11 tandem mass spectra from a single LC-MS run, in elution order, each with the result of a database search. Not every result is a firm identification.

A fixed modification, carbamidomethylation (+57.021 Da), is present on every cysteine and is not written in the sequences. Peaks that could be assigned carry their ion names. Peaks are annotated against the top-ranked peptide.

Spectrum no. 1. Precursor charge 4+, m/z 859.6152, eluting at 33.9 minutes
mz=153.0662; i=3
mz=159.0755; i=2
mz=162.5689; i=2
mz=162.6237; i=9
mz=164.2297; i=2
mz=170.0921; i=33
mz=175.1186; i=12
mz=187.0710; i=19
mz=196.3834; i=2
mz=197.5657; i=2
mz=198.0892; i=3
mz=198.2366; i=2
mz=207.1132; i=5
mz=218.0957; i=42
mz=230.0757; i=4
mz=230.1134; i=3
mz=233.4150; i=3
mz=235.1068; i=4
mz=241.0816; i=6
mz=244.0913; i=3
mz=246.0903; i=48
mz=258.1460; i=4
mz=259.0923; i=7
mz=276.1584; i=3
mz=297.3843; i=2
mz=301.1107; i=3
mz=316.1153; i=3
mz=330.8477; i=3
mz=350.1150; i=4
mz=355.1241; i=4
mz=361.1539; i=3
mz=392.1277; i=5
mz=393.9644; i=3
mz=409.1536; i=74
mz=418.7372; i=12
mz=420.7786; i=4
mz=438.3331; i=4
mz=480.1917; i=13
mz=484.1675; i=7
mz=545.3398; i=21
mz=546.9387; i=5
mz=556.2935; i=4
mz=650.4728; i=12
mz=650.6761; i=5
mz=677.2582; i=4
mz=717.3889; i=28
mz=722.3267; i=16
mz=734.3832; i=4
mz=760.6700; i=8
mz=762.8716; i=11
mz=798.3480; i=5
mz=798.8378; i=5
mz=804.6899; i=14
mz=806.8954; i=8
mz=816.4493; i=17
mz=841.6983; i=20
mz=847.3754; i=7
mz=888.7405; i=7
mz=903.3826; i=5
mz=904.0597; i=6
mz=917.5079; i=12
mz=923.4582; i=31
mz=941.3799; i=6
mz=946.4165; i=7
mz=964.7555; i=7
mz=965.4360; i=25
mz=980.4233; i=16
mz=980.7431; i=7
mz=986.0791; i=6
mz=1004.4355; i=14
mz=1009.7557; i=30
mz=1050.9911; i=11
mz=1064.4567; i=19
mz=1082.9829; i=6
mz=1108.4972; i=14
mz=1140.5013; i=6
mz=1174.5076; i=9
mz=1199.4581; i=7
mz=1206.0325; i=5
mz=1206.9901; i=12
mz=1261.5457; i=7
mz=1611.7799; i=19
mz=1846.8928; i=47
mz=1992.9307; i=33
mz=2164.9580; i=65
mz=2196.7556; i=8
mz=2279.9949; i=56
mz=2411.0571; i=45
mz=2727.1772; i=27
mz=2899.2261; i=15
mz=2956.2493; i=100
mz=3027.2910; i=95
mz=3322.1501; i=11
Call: no reliable match

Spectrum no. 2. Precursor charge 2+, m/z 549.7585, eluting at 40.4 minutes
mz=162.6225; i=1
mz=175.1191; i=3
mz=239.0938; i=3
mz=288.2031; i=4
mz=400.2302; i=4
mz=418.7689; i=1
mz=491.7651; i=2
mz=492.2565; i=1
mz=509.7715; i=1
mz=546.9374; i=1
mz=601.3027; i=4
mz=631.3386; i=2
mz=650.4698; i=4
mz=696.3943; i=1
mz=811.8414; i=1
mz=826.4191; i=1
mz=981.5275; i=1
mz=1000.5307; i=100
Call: no peptide assigned

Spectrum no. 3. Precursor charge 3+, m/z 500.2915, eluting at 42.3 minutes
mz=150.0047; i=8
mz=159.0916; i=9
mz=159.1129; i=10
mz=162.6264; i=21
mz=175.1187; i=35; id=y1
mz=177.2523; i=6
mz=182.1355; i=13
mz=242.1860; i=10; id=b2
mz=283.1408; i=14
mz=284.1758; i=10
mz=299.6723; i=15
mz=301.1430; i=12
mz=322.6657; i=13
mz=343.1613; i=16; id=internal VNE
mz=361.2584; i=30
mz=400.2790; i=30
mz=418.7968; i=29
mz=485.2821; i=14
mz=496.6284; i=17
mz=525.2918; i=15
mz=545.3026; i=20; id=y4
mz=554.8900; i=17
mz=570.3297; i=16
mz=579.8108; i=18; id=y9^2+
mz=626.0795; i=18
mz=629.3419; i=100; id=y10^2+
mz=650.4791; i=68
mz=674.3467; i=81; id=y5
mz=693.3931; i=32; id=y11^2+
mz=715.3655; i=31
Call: LKVNELKEELQR 95%

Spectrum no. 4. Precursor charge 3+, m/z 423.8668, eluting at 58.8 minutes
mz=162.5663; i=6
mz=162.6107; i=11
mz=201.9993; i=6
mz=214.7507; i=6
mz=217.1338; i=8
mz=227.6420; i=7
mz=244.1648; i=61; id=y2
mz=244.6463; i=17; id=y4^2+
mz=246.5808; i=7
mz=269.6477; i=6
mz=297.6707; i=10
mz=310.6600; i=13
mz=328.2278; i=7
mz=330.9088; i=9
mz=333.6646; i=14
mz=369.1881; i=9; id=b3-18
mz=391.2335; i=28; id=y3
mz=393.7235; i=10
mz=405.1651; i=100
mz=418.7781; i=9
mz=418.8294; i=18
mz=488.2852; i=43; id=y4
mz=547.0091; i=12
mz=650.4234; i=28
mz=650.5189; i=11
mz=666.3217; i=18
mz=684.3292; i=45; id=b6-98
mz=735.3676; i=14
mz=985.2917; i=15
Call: ERTLS[Phospho]DPFPK 55% or ERT[Phospho]LSDPFPK 30%
The fragments leave the site open.

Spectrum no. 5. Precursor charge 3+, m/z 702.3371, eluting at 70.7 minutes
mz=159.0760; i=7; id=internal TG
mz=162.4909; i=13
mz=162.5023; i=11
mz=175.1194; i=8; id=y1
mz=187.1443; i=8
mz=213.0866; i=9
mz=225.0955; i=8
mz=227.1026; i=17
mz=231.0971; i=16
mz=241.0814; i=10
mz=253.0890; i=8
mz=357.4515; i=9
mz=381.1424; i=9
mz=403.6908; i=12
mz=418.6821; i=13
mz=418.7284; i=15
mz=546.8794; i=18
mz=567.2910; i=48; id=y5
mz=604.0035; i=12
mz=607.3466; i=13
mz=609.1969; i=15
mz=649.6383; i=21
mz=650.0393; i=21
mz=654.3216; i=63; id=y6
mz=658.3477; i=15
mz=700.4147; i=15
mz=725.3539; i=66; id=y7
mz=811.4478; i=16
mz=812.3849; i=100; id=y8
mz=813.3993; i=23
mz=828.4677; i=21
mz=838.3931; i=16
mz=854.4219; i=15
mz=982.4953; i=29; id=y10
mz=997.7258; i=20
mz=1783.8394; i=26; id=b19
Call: SSGPKS[Phospho]PLSTTGLSASGSTFR 45% or S[Phospho]SGPKSPLSTTGLSASGSTFR 15% or SS[Phospho]GPKSPLSTTGLSASGSTFR 10% or SSGPKSPLS[Phospho]TTGLSASGSTFR 10% or something unlisted 20%
The fragments leave the site open.

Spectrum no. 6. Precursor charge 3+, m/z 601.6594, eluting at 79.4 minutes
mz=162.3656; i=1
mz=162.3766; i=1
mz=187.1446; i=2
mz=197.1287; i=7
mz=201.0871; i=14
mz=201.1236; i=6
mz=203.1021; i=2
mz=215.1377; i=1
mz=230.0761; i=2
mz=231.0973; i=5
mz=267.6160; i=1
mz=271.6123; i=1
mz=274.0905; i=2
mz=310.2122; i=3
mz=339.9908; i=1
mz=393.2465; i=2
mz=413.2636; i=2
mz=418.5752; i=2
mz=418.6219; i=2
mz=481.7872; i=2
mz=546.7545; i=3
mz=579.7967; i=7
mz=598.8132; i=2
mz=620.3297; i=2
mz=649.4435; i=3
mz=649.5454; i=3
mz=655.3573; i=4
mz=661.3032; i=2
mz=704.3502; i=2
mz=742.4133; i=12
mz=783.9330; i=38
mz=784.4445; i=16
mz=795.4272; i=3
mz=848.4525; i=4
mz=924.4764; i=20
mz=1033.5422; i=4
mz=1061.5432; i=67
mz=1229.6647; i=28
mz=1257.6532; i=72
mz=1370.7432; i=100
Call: not identified

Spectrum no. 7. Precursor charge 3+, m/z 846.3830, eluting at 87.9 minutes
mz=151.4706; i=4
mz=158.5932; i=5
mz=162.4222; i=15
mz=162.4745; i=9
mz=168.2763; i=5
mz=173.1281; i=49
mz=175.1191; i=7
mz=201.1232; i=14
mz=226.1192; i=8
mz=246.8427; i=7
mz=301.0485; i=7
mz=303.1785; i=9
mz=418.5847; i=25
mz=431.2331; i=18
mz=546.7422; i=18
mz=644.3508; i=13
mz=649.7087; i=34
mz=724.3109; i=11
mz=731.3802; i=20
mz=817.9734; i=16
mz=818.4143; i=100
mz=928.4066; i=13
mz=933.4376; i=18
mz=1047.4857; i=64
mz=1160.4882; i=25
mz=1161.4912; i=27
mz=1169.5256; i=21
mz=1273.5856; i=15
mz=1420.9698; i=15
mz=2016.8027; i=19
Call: none found

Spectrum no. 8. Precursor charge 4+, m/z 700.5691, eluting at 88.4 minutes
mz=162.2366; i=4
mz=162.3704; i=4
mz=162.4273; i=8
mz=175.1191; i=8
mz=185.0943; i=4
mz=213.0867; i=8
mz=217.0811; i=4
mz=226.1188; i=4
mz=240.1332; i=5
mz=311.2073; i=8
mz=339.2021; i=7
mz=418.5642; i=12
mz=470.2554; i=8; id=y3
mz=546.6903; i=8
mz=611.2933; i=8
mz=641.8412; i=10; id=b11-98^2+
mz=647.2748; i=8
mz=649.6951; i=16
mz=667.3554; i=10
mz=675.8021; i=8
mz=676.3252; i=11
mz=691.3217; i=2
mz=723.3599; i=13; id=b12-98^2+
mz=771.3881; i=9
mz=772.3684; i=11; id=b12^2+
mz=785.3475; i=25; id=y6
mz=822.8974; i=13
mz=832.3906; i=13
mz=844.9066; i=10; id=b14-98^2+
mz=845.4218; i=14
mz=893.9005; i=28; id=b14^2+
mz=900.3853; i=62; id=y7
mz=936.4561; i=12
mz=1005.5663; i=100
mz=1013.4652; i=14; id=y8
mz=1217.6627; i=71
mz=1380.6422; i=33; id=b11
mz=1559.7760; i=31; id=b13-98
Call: RQNLMTS[Phospho]REALYNELDAEDHWK 55% or RQNLMT[Phospho]SREALYNELDAEDHWK 30%
The fragments leave the site open.

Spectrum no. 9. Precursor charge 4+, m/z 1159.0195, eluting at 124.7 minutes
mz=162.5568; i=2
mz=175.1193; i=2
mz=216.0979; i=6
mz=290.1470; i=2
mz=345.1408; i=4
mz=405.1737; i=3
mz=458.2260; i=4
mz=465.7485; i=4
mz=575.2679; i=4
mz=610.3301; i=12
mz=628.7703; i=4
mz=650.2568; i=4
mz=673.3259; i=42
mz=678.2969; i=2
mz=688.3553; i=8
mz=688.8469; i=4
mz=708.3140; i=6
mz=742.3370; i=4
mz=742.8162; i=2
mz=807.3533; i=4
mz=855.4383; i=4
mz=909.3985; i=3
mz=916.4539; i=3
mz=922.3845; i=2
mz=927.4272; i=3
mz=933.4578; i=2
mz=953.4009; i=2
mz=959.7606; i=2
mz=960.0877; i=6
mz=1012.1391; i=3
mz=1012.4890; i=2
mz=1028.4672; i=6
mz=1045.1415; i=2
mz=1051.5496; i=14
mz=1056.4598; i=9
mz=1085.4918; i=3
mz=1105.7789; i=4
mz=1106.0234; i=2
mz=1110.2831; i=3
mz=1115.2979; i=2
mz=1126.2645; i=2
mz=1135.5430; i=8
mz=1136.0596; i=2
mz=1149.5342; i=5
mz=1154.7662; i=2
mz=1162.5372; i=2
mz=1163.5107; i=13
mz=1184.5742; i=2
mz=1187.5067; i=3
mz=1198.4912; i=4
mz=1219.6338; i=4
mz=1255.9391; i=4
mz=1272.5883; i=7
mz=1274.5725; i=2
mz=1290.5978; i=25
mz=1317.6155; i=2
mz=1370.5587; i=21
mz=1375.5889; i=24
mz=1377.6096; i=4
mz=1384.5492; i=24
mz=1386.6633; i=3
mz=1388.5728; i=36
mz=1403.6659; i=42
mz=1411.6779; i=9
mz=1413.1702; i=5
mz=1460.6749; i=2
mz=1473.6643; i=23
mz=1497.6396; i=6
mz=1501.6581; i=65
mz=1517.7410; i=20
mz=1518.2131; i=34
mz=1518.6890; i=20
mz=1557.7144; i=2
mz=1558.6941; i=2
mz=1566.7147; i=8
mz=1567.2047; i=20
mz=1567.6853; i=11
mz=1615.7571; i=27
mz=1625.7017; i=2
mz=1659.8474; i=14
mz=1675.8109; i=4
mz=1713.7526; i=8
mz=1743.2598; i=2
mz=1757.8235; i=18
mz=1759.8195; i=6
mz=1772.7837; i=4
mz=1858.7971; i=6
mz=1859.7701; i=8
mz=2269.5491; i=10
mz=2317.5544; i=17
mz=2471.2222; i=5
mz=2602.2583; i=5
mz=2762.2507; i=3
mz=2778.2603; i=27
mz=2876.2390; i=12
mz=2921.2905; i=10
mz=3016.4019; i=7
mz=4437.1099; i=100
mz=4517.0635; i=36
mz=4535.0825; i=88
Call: unidentified

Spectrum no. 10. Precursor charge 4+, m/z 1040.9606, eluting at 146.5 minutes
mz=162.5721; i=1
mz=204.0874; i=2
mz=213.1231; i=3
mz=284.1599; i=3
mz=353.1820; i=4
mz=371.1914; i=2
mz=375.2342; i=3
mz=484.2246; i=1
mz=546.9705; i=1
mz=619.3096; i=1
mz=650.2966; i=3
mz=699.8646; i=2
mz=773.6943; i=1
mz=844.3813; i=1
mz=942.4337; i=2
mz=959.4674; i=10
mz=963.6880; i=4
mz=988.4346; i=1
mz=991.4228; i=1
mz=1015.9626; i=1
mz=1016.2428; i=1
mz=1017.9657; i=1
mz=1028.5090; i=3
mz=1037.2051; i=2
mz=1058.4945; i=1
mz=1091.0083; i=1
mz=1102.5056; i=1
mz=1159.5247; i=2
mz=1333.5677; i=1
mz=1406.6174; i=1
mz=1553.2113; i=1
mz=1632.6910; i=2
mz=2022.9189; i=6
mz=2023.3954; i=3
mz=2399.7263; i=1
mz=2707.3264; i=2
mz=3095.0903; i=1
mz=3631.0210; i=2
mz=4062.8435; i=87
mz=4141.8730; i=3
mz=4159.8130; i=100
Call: no reliable match

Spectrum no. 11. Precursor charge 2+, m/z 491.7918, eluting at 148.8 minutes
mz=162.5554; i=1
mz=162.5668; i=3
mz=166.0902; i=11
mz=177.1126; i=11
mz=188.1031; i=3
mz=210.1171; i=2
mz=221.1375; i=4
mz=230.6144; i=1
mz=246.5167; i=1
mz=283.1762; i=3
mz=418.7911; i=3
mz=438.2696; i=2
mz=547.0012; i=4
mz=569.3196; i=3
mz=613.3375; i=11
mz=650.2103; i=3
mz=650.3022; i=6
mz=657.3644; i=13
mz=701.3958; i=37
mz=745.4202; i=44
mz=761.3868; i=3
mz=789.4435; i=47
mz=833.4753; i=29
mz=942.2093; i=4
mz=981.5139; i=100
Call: no reliable match

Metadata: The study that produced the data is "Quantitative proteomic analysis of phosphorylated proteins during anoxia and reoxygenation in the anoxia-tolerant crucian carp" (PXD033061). The sample is from Carassius carassius. Experimental condition: material: brain; extract: phosphopeptides (TiO2 enrichment). Peptides were generated by digestion with trypsin. Measurements were performed with Q Exactive as the instrument.